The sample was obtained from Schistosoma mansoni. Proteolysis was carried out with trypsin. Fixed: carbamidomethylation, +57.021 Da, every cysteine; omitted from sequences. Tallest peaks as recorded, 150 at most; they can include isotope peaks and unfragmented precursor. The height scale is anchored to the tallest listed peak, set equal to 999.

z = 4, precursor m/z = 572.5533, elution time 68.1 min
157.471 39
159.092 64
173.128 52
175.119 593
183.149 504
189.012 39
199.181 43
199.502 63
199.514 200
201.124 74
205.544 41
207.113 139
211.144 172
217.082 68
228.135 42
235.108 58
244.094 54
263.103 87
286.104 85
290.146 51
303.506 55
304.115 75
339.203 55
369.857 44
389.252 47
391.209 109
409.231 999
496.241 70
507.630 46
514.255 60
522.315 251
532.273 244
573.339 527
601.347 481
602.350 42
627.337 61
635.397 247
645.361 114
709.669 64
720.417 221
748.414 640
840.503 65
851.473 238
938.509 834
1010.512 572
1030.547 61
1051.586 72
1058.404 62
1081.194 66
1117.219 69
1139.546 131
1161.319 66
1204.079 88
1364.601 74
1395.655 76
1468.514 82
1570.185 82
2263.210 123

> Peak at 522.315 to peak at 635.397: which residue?
With a residue mass of 113.084, leucine or isoleucine (L/I) matches the gap of 113.082.

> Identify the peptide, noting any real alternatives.
SFRPIFFDEPLSSELLPHR (prob. 0.99)

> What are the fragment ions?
{"173.128": "internal LS-CO", "175.119": "y1", "183.149": "internal PI-CO", "201.124": "internal LS", "207.113": "a2", "211.144": "internal PI", "217.082": "internal SE", "235.108": "b2", "263.103": "internal FD", "286.104": "internal SSE-H2O", "304.115": "internal SSE", "391.209": "b3", "409.231": "y3", "514.255": "internal PLSSE", "522.315": "y4", "601.347": "b5", "602.350": "b5 M+1", "627.337": "internal PLSSEL", "635.397": "y5", "720.417": "a6", "748.414": "b6", "851.473": "y7", "938.509": "y8", "1010.512": "b8", "1051.586": "y9", "1139.546": "b9"}

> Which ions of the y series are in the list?
y1, y3, y4, y5, y7, y8 and y9.

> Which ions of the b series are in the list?
b2, b3, b5, b6, b8 and b9.